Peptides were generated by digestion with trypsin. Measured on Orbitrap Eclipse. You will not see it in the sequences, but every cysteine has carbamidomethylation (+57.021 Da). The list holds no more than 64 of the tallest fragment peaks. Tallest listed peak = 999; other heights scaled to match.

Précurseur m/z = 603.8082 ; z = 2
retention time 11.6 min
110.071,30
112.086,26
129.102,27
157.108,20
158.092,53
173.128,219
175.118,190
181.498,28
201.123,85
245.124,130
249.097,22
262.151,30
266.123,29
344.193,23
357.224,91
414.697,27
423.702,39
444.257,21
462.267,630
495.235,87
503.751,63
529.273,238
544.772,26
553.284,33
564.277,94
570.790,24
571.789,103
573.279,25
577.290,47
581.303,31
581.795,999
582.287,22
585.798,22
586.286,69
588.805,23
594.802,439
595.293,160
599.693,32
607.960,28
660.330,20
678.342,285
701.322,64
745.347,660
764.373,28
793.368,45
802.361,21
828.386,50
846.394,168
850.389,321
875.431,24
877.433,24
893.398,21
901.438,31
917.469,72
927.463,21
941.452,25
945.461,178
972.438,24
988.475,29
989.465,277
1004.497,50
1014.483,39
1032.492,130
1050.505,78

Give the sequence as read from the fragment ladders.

Precursor (2+) at m/z 603.8082: neutral mass 1205.602 Da.

y ions in order from the C-terminus, measured from water plus a proton (19.018):
y1 175.118: +156.100 = R
y2 262.151: +87.033 = S
y4 462.267: +200.116 = possibly L/I + S, or T + V
y5 577.290: +115.023 = D
y6 678.342: +101.052 = T
y7 793.368: +115.026 = D
y8 850.389: +57.021 = G
Last y -> MH+ (whole peptide): 356.22 = residues left unassigned

Take a proton (1.007) as the start and read the b series from the N-terminus:
b2 201.123: +200.116 = possibly L/I + S, or T + V
b3 357.224: +156.101 = R
b5 529.273: +172.049 = possibly D + G
b7 745.347: +216.074 = possibly D + T, or E + S
b8 846.394: +101.047 = T
b9 945.461: +99.067 = V
b10 1032.492: +87.031 = S
From the final b ion to the whole peptide (MH+ minus water): 156.11 = R

Together the steps give <gap 200.116>RGDTDTVSR, with each open stretch written as its mass.

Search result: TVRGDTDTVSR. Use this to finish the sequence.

200.116: TV, 200.116 by calculation
Its calculated mass is 1205.600 Da, and the precursor gives 1205.602.

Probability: 0.99
Labelled peaks:
175.118  y1+ +R
262.151  y2+ +S
462.267  y4+ +TV
577.290  y5+ +D
678.342  y6+ +T
793.368  y7+ +D
850.389  y8+ +G
503.751  y9++ +R
553.284  y10++ +V
201.123  b2+ +TV
357.224  b3+ +R
529.273  b5+ +GD
745.347  b7+ +TD
846.394  b8+ +T
423.702  b8++
945.461  b9+ +V
1032.492  b10+ +S
157.108  y1-H2O+
158.092  y1-NH3+
245.124  y2-NH3+
344.193  y3-NH3+
444.257  y4-H2O+
660.330  y6-H2O+
988.475  y9-H2O+
989.465  y9-NH3+
495.235  y9-NH3++
544.772  y10-NH3++
828.386  b8-H2O+
414.697  b8-H2O++
1014.483  b10-H2O+
173.128  a2+
917.469  a9+
1004.497  a10+
594.802  precursor-H2O++
595.293  precursor-NH3++
112.086  Imm-R-NH3